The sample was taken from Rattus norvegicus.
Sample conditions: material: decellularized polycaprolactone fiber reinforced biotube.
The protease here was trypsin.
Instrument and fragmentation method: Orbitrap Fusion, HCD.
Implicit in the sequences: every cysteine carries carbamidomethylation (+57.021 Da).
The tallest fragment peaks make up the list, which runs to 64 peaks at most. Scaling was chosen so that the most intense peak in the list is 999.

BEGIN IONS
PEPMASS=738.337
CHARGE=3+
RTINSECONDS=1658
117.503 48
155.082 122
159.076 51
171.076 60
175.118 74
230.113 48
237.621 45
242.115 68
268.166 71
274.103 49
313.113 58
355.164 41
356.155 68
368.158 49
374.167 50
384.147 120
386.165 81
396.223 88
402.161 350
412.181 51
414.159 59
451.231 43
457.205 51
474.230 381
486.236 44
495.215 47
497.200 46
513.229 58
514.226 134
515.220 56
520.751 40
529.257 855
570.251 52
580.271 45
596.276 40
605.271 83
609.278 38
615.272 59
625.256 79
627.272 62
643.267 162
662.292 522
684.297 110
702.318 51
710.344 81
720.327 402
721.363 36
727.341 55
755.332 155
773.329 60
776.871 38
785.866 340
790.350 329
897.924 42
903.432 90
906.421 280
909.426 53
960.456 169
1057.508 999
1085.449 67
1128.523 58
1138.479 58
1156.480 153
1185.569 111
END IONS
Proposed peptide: GDTGAP[Oxidation]GAP[Oxidation]GSQGAPGLQGMP[Oxidation]GER (prob. 75%)
Annotated peaks:
- y1, 175.118
- y4, 474.230
- y4²⁺, 237.621
- y5, 605.271
- y6, 662.292
- y7, 790.350
- y8, 903.432
- y9, 960.456
- y10, 1057.508
- y10²⁺, 529.257
- y12, 1185.569
- y16²⁺, 785.866
- y19²⁺, 906.421
- b3, 274.103
- b5, 402.161
- b8, 643.267
- b13, 1085.449
- b14, 1156.480
- y4-NH3, 457.205
- y7-NH3, 773.329
- b4-H2O, 313.113
- b5-H2O, 384.147
- b6-H2O, 497.200
- b8-H2O, 625.256
- b14-H2O, 1138.479
- a5, 374.167
- a8, 615.272
- PG internal, 155.082
- TG internal, 159.076
- P[Oxidation]G internal, 171.076
- TGA internal, 230.113
- GAP[Oxidation] internal, 242.115
- PGL internal, 268.166
- P[Oxidation]GAP[Oxidation] internal, 355.164
- P[Oxidation]GSQ internal, 386.165
- PGLQ internal, 396.223
- P[Oxidation]GAP[Oxidation]G internal, 412.181
- P[Oxidation]GSQGA internal, 514.226